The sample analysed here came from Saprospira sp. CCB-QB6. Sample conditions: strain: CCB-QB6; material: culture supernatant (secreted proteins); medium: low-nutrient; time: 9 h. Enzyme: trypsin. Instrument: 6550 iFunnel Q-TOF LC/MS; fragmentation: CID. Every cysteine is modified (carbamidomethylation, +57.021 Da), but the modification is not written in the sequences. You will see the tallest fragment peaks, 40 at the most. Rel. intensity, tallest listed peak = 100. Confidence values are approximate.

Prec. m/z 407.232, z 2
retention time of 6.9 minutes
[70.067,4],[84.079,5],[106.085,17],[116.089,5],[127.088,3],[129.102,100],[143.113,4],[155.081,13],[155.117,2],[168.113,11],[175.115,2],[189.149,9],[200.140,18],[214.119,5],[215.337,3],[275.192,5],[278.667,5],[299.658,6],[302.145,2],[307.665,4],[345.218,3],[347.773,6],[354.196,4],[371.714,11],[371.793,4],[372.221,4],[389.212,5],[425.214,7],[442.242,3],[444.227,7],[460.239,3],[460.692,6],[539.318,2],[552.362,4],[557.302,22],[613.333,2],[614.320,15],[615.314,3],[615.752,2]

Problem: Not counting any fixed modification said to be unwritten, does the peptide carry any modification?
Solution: Yes, this peptide carries deamidation on N5.

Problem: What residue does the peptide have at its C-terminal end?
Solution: It is arginine (R).

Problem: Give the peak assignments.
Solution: {"y3 +GLR": 345.22, "y5 +PN[Deamidated]": 557.30, "y6 +G": 614.32, "y6++": 307.67, "y7++ +K": 371.71, "b2 +AK": 200.14, "y4-H2O": 442.24, "imm. P": 70.07, "imm. K-NH3": 84.08}

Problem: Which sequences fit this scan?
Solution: AKGPN[Deamidated]GLR - probable

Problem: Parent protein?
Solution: PDK repeat-containing protein (SapgrDRAFT_0822, J1I2N2, Saprospira grandis), residues 790 to 797.

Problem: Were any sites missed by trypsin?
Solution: 1; cleavage was missed after K2.

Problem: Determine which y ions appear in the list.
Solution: y3, y5, y6 and y7.